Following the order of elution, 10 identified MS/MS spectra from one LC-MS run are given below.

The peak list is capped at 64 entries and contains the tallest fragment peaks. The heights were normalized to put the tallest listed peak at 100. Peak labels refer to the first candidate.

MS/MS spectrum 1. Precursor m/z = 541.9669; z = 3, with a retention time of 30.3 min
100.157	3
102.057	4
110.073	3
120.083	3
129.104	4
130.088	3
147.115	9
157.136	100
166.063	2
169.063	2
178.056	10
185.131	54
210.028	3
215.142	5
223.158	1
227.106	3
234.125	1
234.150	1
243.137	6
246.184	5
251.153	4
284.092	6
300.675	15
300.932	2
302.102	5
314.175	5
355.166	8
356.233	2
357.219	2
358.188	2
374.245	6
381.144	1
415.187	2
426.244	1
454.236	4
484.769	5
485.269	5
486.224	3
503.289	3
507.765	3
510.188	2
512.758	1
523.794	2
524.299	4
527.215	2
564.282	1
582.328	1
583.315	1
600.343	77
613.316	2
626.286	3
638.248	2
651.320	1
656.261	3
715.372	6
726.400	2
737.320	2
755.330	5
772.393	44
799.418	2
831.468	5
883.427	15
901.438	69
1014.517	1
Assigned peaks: 147.115 [y1], 234.150 [y2], 799.418 [y9], 613.316 [b6], 726.400 [b7], 485.269 [b10++], 129.104 [y1-H2O], 130.088 [y1-NH3], 110.073 [imm(H)]
Proposed peptide: VAAHAYIVSGGHVAGSK
Certainty: 90%
Chemical formula: C72H114N22O21; Explained intensity: 5%; From protein: 16S rRNA (cytosine(967)-C(5))-methyltransferase (rsmB, A0AB35FYH1)

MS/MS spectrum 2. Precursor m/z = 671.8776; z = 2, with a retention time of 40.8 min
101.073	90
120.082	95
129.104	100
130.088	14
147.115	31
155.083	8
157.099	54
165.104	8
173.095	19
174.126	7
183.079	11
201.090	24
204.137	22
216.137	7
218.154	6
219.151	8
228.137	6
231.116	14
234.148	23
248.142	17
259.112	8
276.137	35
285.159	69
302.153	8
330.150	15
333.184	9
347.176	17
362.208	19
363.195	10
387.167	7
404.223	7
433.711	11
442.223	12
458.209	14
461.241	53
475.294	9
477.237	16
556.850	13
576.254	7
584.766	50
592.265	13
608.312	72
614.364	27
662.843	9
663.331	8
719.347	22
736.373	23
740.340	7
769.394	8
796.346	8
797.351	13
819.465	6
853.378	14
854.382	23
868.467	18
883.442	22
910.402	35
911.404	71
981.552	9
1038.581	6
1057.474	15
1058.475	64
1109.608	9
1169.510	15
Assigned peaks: 147.115 [y1], 234.148 [y2], 362.208 [y4], 475.294 [y5], 556.850 [y11++], 614.364 [y12++], 387.167 [b3], 769.394 [b7], 868.467 [b8], 981.552 [b9], 1038.581 [b10], 1109.608 [b11], 129.104 [y1-H2O], 130.088 [y1-NH3], 216.137 [y2-H2O]
Proposed peptide: DDRVPSVVIGASK
Certainty: 90%
Chemical formula: C57H99N17O20; Explained intensity: 20%; From protein: Aldo/keto reductase (KII88_07465, A0AB35G0I0)

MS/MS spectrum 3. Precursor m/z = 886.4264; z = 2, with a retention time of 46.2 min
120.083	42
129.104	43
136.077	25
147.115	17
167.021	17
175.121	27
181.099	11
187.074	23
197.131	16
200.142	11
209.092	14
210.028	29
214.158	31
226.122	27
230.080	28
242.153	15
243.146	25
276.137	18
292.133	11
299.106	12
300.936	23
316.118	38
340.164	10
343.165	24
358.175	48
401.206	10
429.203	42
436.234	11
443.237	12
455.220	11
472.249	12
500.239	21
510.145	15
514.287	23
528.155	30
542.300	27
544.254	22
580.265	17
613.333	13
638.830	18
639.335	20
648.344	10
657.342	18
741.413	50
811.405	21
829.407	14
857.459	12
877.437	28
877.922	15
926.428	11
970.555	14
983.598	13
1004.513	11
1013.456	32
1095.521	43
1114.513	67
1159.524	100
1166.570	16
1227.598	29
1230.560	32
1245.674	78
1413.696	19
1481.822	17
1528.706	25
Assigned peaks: 147.115 [y1], 1159.524 [y9], 580.265 [y9++], 1230.560 [y10], 187.074 [b2], 316.118 [b3], 429.203 [b4], 129.104 [y1-H2O], 1095.521 [y9-CH4SO], 401.206 [a4], 136.077 [imm(Y)]
Proposed peptide: ADELLAPYAEM[Oxidation]NYQK
Certainty: 90%
Chemical formula: C78H118N18O27S; Explained intensity: 25%
Likely interfering peptide: NKDWITSDYASLSDR (2+, m/z 885.92): 175.121 [y1], 243.146 [b2], 358.175 [b3], 544.254 [b4], 657.342 [b5], 811.405 [y7], 926.428 [y8], 1114.513 [y10], 1227.598 [y11], 1528.706 [y13]

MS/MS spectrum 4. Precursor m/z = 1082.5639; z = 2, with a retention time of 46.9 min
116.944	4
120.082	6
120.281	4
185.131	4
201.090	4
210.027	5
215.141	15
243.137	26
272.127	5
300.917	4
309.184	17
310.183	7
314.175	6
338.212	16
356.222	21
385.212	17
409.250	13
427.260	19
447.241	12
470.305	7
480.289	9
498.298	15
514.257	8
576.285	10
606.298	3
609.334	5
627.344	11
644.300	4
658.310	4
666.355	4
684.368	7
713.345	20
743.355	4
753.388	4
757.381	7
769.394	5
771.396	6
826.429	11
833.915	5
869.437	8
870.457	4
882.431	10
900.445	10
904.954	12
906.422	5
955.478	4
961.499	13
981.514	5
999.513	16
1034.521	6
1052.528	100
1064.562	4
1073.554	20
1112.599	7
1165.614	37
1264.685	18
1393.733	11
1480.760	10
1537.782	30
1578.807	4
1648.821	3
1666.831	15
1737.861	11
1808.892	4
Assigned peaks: 310.183 [y2], 447.241 [y3], 576.285 [y4], 713.345 [y5], 826.429 [y6], 955.478 [y7], 1052.528 [y8], 1165.614 [y9], 1264.685 [y10], 1393.733 [y11], 1480.760 [y12], 1537.782 [y13], 769.394 [y13++], 1666.831 [y14], 833.915 [y14++], 1737.861 [y15], 869.437 [y15++], 1808.892 [y16], 904.954 [y16++], 961.499 [y17++], 243.137 [b2], 356.222 [b3], 427.260 [b4], 498.298 [b5], 627.344 [b6], 684.368 [b7], 771.396 [b8], 900.445 [b9], 999.513 [b10], 1112.599 [b11], 1034.521 [y8-H2O], 1648.821 [y14-H2O], 338.212 [b3-H2O], 409.250 [b4-H2O], 480.289 [b5-H2O], 609.334 [b6-H2O], 666.355 [b7-H2O], 753.388 [b8-H2O], 882.431 [b9-H2O], 215.141 [a2], 470.305 [a5], 1073.554 [precursor-H2O++], 185.131 [internal LA], 201.090 [internal AE], 272.127 [internal AAE], 385.212 [internal LAAE], 606.298 [internal PEIHE], 743.355 [internal PEIHEH]
Proposed peptide: EILAAEGSEVLPEIHEHYK
Certainty: 99%
Chemical formula: C97H150N24O32; Explained intensity: 88%

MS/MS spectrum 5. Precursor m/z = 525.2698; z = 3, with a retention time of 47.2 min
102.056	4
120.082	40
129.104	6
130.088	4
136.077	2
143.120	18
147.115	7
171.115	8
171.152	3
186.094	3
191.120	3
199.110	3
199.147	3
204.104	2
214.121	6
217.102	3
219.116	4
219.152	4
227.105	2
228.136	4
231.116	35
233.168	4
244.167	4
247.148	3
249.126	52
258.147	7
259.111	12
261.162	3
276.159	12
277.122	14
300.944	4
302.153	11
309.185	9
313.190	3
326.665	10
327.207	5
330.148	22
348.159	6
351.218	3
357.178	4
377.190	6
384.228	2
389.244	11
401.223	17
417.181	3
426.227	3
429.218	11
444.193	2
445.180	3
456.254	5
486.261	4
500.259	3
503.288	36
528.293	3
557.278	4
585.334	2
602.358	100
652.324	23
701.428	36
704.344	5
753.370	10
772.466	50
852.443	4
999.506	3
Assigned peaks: 426.227 [y3], 652.324 [y5], 326.665 [y5++], 753.370 [y6], 377.190 [y6++], 852.443 [y7], 999.506 [y8], 500.259 [y8++], 444.193 [b4-H2O], 445.180 [b4-NH3], 557.278 [b5-H2O], 704.344 [b6-H2O], 102.056 [imm(E)], 120.082 [imm(F)]
Proposed peptide: QDAFIFVTPEHNR
Certainty: 90%
Chemical formula: C71H104N20O21; Explained intensity: 17%
Likely interfering peptide: EFAVVNLEK (2+, m/z 524.79): 147.115 [y1], 276.159 [y2], 277.122 [b2], 348.159 [b3], 389.244 [y3], 503.288 [y4], 602.358 [y5], 701.428 [y6], 772.466 [y7]

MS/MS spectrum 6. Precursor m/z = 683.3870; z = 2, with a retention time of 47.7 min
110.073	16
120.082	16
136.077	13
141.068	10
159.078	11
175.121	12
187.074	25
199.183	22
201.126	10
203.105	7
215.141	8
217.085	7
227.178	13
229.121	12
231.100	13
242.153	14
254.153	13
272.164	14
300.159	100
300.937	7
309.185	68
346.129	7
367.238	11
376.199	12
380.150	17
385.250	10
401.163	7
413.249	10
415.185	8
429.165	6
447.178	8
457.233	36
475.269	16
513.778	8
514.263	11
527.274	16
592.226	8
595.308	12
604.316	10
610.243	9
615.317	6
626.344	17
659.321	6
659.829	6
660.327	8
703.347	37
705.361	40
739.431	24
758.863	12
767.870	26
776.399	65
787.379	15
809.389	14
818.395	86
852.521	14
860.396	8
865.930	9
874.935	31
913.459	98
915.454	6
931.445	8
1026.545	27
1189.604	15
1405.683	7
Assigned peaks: 175.121 [y1], 527.274 [y5], 626.344 [y6], 739.431 [y7], 852.521 [y8], 110.073 [imm(H)]
Proposed peptide: VDADLIIVGAHSR
Certainty: 90%
Chemical formula: C59H100N18O19; Explained intensity: 8%

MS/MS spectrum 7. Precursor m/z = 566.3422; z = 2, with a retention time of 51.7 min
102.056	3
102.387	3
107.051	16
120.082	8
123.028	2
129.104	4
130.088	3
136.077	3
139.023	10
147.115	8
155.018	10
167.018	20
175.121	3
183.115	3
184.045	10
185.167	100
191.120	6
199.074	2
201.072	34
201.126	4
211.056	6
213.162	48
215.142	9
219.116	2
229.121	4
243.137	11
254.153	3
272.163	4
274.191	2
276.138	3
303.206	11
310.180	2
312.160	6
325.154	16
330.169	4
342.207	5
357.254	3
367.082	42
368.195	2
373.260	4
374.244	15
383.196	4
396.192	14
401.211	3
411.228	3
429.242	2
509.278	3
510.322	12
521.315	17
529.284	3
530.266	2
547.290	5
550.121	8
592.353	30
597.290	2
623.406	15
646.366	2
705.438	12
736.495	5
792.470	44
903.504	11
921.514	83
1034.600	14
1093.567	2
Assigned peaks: 175.121 [y1], 274.191 [y2], 373.260 [y3], 510.322 [y4], 623.406 [y5], 736.495 [y6], 325.154 [b3], 396.192 [b4], 509.278 [b5], 183.115 [a2], 368.195 [a4]
Proposed peptide: [Gln->pyro-Glu]-QVNAIIHVVR
Certainty: 90%
Chemical formula: C51H86N16O13; Explained intensity: 11%
Likely interfering peptide: VLESLAFAGVK (2+, m/z 567.34): 147.115 [y1], 213.162 [b2], 303.206 [y3], 342.207 [b3], 374.244 [y4], 429.242 [b4], 521.315 [y5], 592.353 [y6], 705.438 [y7], 792.470 [y8], 921.514 [y9], 1034.600 [y10]

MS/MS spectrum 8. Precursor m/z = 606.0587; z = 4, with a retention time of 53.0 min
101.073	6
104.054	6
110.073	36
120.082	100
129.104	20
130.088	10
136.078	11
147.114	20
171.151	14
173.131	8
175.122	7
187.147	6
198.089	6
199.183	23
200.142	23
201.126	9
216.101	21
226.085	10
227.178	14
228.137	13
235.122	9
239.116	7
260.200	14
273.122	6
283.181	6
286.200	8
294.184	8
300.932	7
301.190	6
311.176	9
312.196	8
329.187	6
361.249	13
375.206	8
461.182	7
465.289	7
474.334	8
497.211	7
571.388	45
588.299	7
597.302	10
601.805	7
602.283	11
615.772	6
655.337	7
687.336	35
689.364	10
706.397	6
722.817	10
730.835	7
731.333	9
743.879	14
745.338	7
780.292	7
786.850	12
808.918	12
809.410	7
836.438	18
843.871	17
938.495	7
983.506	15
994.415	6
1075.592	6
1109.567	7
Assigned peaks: 147.114 [y1], 260.200 [y2], 361.249 [y3], 474.334 [y4], 571.388 [y5], 286.200 [y5++], 1075.592 [y9], 731.333 [b13++], 129.104 [y1-H2O], 130.088 [y1-NH3], 226.085 [b2-H2O], 461.182 [b4-NH3], 497.211 [b9-H2O++], 615.772 [b11-NH3++], 722.817 [b13-NH3++], 786.850 [b14-NH3++], 843.871 [b15-NH3++], 101.073 [a1], 216.101 [a2], 601.805 [precursor-NH3++++], 235.122 [internal PH], 294.184 [internal PLT-H2O], 312.196 [internal PLT], 110.073 [imm(H)], 120.082 [imm(F)]
Proposed peptide: QDPHFDGVDVHVDQNFPLTIK
Certainty: 90%
Chemical formula: C109H161N29O34; Explained intensity: 52%; From protein: 23S rRNA (Uracil(1939)-C(5))-methyltransferase RlmD (rlmD, A0AB35G1U5)

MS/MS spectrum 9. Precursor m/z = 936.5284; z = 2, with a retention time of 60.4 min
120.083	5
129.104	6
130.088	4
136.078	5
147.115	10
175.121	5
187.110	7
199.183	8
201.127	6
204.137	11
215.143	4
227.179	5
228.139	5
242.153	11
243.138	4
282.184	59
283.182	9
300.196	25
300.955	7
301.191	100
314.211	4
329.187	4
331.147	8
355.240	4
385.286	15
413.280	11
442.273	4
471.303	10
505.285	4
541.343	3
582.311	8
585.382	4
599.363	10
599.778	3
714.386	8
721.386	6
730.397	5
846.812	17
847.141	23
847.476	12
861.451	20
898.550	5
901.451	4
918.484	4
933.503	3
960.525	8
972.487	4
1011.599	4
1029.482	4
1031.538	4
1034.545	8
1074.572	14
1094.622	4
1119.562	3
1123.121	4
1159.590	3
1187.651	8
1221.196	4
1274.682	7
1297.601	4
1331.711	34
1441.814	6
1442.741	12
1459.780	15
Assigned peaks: 147.115 [y1], 204.137 [y2], 301.191 [y3], 471.303 [y5], 599.363 [y6], 714.386 [y7], 861.451 [y8], 960.525 [y9], 1074.572 [y10], 1187.651 [y11], 1274.682 [y12], 1331.711 [y13], 1459.780 [y14], 730.397 [y14++], 187.110 [b2], 300.196 [b3], 413.280 [b4], 541.343 [b5], 1011.599 [b10], 129.104 [y1-H2O], 130.088 [y1-NH3], 283.182 [y3-H2O], 1442.741 [y14-NH3], 721.386 [y14-H2O++], 282.184 [b3-H2O], 385.286 [a4], 199.183 [internal LI-CO], 201.127 [internal SL], 227.179 [internal LI], 228.139 [internal LN], 242.153 [internal IQ], 314.211 [internal SLI], 355.240 [internal LIQ], 442.273 [internal SLIQ], 120.083 [imm(F)]
Proposed peptide: VSLIQGSLNVFDQGLPGK
Certainty: 99%
Chemical formula: C84H138N22O26; Explained intensity: 73%; From protein: Bifunctional folylpolyglutamate synthase/dihydrofolate synthase (KII88_01815, A0AB35FXH9)

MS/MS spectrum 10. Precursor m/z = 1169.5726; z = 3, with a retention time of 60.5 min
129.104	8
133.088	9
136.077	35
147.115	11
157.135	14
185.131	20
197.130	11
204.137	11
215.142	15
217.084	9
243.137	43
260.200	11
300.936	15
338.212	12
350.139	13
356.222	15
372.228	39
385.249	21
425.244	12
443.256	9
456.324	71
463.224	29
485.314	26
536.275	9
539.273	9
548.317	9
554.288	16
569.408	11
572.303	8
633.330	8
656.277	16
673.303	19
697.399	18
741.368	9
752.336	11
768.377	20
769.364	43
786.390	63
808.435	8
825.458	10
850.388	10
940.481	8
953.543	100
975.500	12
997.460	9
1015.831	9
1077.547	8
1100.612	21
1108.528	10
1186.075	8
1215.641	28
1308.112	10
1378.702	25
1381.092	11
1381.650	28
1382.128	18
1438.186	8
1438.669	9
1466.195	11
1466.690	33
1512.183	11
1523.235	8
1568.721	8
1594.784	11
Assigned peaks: 147.115 [y1], 204.137 [y2], 372.228 [y4], 485.314 [y5], 697.399 [y7], 825.458 [y8], 940.481 [y9], 1077.547 [y10], 539.273 [y10++], 1466.195 [y25++], 185.131 [b2], 463.224 [b4], 633.330 [b6], 129.104 [y1-H2O], 808.435 [y8-NH3], 157.135 [a2], 350.139 [internal AYD], 136.077 [imm(Y)], 1466.690 [y25++ 13C]
Proposed peptide: LAYDLGLFEDEWRPDEFYGIHDQPDLPAGK
Certainty: 90%
Chemical formula: C162H228N38O50; Explained intensity: 28%; From protein: N-acetyldiaminopimelate deacetylase (KII88_01150, A0AB35FWV2)

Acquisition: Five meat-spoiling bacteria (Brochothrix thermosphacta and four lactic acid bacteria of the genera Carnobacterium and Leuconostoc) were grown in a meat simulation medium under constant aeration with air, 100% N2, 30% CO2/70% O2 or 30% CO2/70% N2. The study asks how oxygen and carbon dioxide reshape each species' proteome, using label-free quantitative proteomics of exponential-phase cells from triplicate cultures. Sample details: material: bacterial cells; medium: meat simulation medium; time: exponential growth phase. Proteins were subjected to digestion with trypsin. Recorded with HCD fragmentation (instrument: Q Exactive HF-X).